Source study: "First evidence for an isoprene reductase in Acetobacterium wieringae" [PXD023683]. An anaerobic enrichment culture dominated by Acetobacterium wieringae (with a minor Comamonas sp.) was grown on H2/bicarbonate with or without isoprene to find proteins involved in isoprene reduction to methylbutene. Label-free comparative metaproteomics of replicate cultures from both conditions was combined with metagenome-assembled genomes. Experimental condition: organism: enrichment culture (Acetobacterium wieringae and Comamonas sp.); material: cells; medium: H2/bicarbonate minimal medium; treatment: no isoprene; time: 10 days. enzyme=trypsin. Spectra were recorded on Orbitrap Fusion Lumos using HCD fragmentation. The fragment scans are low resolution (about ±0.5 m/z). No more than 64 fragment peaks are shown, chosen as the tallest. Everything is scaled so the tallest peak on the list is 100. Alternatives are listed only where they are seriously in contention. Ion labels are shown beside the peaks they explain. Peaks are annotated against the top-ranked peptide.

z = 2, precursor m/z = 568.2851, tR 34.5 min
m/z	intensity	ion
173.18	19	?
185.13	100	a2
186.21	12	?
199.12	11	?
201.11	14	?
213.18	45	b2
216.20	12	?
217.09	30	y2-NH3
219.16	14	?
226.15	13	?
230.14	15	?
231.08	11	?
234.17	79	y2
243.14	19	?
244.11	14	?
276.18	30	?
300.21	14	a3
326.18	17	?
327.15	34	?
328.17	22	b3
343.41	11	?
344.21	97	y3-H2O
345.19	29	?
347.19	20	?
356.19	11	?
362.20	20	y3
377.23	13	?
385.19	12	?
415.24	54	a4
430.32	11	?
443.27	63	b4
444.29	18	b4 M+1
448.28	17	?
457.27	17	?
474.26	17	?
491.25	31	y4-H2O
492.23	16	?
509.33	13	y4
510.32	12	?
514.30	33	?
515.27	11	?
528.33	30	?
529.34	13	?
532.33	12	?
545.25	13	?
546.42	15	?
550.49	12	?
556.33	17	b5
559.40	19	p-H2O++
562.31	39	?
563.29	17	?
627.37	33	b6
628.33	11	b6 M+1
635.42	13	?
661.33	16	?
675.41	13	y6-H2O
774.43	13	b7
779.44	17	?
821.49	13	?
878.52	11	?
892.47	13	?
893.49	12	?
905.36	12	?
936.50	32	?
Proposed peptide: VIDDIAFQTN (near certain)
Theoretical neutral mass: 1134.5557 Da; Precursor mass error: -0.0 ppm; Matched intensity: 48%; Backbone bonds with an ion: 7 of 9; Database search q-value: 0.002; Termini: one end was not made by the enzyme; Residues the ladder does not order: V1-I2, T9-N10